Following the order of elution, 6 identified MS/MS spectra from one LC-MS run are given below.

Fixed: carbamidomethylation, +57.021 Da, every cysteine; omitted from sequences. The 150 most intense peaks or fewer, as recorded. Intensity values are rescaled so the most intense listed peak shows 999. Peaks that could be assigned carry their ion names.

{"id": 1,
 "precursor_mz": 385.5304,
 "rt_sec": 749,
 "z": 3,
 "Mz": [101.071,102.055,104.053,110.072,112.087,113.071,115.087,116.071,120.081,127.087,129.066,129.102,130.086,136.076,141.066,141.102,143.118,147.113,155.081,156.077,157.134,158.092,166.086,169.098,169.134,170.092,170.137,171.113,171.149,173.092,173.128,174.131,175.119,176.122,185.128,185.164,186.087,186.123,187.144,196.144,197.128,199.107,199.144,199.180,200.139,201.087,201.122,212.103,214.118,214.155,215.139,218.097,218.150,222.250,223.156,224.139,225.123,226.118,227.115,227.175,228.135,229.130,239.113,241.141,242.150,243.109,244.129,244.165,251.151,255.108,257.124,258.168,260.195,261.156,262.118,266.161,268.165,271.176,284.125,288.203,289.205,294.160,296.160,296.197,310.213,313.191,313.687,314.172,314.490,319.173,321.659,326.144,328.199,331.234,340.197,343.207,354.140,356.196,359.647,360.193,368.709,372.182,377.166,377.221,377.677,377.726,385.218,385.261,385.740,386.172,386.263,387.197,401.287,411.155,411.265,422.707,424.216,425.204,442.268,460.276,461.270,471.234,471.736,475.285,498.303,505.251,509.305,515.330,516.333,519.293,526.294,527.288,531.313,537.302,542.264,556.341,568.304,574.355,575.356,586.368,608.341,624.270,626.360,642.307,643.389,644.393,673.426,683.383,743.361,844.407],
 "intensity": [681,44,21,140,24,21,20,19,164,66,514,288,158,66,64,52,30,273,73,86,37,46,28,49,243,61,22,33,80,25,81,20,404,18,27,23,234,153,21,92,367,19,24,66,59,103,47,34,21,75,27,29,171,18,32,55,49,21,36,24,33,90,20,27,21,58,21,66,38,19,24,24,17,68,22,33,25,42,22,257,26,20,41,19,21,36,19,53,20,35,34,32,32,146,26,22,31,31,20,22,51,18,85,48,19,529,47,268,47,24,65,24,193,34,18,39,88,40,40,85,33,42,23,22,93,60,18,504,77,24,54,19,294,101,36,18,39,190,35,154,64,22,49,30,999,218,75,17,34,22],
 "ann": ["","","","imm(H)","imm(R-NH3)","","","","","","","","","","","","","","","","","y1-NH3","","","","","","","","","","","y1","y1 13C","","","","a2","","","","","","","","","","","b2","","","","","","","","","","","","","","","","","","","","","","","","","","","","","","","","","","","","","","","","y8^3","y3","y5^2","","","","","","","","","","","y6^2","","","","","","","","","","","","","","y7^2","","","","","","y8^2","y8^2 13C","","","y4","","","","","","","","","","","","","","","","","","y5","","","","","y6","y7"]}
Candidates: {"NVPTTHWSGR": "probable"}
Mass error: +5.6 ppm
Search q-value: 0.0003
Peptide ends: one end was not made by the enzyme
Order not fixed by the main ion series: N1-V2, S8-G9

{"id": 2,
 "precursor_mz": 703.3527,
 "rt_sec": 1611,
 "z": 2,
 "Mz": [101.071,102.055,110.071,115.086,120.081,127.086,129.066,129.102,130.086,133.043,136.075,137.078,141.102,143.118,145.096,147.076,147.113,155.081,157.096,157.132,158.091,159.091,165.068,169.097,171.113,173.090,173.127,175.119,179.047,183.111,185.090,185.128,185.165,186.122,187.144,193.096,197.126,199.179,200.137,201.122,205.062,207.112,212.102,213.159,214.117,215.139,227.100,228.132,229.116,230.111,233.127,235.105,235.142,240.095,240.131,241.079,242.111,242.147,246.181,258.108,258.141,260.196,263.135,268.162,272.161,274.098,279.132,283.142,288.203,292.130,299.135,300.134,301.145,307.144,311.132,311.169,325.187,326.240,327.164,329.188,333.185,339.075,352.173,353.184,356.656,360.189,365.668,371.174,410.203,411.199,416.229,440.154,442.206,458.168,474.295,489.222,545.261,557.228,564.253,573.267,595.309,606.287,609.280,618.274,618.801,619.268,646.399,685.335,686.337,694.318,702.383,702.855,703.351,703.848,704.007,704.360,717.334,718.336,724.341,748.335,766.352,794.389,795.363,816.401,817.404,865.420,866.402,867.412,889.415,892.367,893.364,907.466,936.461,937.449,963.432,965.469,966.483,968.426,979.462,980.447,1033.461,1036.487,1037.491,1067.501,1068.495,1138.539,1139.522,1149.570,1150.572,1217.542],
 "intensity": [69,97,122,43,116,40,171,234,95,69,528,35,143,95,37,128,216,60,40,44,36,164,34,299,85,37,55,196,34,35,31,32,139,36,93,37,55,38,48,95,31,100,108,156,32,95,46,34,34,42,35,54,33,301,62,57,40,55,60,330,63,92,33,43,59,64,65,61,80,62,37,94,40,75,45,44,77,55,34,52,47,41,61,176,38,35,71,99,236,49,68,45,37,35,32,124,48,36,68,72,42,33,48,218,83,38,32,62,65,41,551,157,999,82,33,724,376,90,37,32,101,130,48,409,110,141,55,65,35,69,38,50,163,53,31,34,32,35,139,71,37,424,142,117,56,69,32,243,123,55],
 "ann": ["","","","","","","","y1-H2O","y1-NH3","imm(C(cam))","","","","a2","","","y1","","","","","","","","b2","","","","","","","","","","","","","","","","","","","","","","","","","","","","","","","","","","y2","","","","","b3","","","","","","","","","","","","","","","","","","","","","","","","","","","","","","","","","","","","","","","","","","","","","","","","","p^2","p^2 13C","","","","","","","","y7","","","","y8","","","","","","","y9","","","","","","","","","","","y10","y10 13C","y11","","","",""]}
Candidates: {"VAPAMAAGCTMVVK": "probable"}
Mass error: -1.4 ppm
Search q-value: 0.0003
Order not fixed by the main ion series: V1-A2, G8-V12

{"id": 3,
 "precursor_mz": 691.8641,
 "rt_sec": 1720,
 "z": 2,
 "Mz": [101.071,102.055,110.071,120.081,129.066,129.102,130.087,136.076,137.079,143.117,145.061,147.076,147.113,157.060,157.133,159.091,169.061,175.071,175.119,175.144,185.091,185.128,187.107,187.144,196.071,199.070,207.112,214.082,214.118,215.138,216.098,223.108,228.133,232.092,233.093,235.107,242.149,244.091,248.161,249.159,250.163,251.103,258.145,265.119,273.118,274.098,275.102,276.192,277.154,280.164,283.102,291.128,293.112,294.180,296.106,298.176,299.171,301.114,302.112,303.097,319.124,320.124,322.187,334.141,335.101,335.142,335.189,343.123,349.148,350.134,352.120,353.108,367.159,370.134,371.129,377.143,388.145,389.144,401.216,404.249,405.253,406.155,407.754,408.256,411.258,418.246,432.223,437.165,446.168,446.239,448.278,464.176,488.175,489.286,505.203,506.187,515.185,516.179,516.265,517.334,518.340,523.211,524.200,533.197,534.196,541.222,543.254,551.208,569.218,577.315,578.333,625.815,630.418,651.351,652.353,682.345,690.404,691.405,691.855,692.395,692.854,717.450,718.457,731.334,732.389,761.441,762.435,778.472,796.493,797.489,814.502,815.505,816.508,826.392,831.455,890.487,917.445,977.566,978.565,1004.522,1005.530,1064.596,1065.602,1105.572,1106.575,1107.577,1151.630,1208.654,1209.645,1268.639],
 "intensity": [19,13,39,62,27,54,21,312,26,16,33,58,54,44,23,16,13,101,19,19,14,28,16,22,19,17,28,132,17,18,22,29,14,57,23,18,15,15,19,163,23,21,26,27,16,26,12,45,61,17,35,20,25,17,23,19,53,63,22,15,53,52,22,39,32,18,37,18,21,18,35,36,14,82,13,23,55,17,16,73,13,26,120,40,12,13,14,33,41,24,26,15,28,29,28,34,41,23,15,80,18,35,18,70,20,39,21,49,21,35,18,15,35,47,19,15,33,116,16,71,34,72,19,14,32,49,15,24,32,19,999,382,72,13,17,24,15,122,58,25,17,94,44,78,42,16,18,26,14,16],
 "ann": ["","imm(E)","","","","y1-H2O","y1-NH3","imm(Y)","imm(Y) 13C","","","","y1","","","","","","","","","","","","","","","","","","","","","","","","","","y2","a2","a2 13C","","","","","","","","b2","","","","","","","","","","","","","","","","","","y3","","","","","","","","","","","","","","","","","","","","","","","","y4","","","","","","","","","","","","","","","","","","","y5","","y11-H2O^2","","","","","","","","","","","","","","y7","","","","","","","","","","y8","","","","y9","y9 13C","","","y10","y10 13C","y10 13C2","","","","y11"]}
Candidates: {"IYTNEAIELSTK selected as M+1": "confident"}
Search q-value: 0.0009
Order not fixed by the main ion series: A6-I7

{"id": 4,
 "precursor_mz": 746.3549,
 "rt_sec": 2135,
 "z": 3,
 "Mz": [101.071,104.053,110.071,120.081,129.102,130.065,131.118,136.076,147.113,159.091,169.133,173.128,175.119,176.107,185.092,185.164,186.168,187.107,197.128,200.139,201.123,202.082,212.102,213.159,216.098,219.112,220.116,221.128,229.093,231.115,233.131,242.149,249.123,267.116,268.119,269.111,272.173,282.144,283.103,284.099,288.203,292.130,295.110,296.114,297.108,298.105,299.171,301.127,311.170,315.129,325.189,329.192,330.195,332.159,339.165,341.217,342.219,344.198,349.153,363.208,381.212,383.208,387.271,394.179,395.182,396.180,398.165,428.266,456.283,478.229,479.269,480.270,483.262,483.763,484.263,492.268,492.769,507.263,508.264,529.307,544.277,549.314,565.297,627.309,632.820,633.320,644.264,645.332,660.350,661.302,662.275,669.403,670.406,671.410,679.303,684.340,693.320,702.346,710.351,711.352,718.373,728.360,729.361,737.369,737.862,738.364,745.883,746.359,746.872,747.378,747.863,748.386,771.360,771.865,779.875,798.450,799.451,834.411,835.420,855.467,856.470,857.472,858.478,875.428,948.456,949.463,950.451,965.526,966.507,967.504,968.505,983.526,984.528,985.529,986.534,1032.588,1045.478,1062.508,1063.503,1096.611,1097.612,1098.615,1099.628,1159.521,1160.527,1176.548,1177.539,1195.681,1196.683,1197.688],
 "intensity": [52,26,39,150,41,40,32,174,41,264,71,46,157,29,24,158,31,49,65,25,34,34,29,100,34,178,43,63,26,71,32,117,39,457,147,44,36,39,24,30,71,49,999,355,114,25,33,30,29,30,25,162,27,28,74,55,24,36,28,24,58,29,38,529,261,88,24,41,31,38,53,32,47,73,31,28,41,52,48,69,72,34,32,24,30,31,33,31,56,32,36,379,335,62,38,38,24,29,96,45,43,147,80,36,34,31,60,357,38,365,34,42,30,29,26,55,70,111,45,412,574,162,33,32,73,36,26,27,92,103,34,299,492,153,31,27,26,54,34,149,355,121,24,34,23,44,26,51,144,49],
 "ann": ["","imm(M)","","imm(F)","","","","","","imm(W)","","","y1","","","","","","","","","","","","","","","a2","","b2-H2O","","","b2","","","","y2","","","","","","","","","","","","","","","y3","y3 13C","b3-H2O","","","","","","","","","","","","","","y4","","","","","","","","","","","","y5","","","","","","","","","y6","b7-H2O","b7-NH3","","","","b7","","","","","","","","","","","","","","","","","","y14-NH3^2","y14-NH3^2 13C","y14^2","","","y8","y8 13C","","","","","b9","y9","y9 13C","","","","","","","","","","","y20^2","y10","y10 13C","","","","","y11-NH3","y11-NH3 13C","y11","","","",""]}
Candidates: {"FTTNSGAPVWNNNSSMTVGPR": "confident"}
Mass error: +4.4 ppm
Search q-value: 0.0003
Peptide ends: one end was not made by the enzyme
Order not fixed by the main ion series: T3-A7, P8-V9

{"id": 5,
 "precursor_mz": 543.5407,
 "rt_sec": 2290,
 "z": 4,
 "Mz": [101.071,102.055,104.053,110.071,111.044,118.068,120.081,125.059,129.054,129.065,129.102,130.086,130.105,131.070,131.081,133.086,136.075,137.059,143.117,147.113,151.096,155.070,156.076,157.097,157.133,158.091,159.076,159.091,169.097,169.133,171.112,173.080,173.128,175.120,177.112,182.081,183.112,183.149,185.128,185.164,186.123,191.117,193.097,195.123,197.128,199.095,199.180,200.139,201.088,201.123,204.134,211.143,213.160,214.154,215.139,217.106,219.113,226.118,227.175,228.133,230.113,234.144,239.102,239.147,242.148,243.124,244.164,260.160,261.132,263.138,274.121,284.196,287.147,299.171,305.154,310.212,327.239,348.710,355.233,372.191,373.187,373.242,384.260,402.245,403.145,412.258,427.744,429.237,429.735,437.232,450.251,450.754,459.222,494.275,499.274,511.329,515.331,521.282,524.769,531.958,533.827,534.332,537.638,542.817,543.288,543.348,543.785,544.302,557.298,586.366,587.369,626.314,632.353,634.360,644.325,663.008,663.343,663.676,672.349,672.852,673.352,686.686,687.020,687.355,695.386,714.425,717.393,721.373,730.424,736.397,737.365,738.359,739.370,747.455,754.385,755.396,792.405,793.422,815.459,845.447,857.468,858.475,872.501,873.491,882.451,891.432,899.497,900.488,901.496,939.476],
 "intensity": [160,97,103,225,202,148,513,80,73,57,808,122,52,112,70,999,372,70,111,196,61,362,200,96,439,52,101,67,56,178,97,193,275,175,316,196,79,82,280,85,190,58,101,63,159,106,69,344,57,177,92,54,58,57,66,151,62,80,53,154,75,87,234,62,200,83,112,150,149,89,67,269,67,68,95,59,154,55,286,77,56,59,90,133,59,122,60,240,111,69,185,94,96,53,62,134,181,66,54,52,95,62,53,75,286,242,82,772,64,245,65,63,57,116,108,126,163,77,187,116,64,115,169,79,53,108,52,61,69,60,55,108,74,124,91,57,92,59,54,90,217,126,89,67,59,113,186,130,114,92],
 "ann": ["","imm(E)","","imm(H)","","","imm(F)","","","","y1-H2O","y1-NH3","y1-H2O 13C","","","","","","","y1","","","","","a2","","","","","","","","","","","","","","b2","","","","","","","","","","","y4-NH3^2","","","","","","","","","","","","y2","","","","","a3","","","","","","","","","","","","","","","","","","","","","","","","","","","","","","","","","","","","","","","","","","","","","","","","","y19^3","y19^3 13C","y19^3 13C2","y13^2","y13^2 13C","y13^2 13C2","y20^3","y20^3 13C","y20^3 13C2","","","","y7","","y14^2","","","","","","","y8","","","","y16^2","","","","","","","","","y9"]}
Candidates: {"IASDAELKPLGHFAESSLASK": "probable"}
Mass error: +3.1 ppm
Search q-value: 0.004
Peptide ends: one end was not made by the enzyme
Order not fixed by the main ion series: S3-A5, E6-L7, P9-H12, E15-A19

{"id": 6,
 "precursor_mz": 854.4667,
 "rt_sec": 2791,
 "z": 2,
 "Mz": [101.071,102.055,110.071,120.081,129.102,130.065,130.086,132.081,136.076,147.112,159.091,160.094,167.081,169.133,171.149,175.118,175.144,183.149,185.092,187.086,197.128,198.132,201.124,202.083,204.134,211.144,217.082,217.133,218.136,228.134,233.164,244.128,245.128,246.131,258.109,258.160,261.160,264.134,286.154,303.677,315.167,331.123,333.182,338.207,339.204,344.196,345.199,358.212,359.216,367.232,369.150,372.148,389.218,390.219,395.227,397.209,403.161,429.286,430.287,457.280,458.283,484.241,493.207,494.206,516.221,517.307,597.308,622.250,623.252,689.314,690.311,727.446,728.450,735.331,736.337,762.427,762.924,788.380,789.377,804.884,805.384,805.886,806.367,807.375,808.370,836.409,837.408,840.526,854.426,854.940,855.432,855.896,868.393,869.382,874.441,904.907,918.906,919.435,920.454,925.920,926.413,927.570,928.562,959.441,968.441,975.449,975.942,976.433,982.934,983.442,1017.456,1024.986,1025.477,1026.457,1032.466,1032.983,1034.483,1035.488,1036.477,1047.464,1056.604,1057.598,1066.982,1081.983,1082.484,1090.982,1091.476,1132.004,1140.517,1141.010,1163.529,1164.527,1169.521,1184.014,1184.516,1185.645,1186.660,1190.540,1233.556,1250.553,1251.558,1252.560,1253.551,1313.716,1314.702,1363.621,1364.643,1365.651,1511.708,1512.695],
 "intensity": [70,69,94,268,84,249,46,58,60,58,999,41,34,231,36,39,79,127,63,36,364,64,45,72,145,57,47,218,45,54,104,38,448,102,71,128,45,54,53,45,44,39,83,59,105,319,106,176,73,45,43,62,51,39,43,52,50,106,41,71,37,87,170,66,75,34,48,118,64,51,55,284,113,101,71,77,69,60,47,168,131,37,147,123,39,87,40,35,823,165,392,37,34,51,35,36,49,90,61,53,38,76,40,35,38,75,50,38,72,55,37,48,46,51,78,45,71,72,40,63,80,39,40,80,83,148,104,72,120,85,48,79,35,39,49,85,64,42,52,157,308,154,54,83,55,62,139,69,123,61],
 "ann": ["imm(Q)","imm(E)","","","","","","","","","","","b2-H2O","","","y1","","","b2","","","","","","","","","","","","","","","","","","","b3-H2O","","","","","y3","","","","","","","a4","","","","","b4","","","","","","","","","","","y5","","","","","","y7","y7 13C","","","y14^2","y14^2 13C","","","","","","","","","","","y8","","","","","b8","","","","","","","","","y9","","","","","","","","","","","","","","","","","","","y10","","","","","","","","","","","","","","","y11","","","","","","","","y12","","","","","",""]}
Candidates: {"PSPIQEESIPIALTGR": "probable"}
Mass error: -0.8 ppm
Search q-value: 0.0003
Order not fixed by the main ion series: P1-S2, P3-I4, P10-I11, A12-L13, T14-G15

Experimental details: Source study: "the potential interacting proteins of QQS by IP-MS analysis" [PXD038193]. The sample comes from Arabidopsis thaliana. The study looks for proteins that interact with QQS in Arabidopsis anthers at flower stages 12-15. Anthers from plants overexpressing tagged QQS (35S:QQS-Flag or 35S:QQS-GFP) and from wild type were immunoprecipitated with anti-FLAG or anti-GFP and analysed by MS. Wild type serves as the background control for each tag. Sample conditions: material: anthers; time: flower stage 12-15; genotype: wild type; extract: anti-FLAG immunoprecipitation. The enzyme used for digestion was trypsin. Instrument used: LTQ. Fragmentation used: HCD.